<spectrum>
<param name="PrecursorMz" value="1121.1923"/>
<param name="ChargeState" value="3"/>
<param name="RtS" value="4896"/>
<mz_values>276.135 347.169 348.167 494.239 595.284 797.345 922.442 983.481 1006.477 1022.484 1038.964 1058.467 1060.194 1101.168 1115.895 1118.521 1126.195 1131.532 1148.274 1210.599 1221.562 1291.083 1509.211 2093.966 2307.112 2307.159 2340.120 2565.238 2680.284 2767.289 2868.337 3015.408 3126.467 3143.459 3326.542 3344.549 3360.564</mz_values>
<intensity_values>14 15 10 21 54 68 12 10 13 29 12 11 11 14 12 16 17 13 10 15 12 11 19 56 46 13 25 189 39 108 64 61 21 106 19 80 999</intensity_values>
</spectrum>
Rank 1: AFQFTSDPYPEISIHC[Carbamidomethyl]SLFVTPEDAGPAHK
Probability correct: 90%
Lower-ranked matches: -
Monoisotopic mass: 3360.5761 Da
Precursor mass error: -6.3 ppm
Intensity explained: 39%
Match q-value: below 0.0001
Precursor neutral mass: 3360.555 Da
Residues the ladder does not order: A1-F2, P8-I12, S13-L18, F19-V20, T21-K30
Peak assignments: 347.169 = b3, 494.239 = b4, 595.284 = b5, 797.345 = b7, 983.481 = y18^2, 1022.484 = y10, 1038.964 = b18-NH3^2, 2093.966 = b18, 2340.120 = b20, 2565.238 = y23, 2680.284 = y24, 2767.289 = y25, 2868.337 = y26, 3015.408 = y27, 3126.467 = y28-NH3, 3143.459 = y28

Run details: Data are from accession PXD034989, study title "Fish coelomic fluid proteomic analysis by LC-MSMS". Enzymatic digestion was performed using trypsin. Acquisition was done on timsTOF Pro.